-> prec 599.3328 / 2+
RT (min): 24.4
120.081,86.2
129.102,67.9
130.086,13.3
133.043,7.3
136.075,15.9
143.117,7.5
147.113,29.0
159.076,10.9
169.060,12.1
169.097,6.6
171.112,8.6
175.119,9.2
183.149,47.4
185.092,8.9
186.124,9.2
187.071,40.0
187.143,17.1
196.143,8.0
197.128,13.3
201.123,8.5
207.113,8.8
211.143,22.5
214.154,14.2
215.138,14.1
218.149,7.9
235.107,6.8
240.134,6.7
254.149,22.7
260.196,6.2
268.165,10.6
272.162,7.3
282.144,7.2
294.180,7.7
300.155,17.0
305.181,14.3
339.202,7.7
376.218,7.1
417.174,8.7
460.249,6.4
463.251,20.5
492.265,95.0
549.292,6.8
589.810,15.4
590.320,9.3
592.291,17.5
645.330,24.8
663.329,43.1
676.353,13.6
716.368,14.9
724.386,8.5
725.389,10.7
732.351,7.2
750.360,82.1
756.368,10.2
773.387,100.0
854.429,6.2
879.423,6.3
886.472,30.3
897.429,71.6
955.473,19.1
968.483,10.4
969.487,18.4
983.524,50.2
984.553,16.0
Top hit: ITPLGAGQEVGR [almost certain, 99%]
Error: -0.2 ppm | Explained intensity: 31% | Precursor neutral mass: 1196.651 Da
Peak annotations: 773.387 is y8 | 492.265 is y10++ | 983.524 is y10 | 886.472 is y9 | 645.330 is y6 | 187.143 is a2 | 716.368 is y7 | 215.138 is b2 | 197.128 is b2-H2O | 268.165 is int PLG | 756.368 is y8-NH3 | 590.320 is p-H2O++ | 175.119 is y1 | 339.202 is int PLGA | 294.180 is b3-H2O | 460.249 is y4

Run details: For digestion, trypsin was used. For these spectra the fragmentation method was HCD.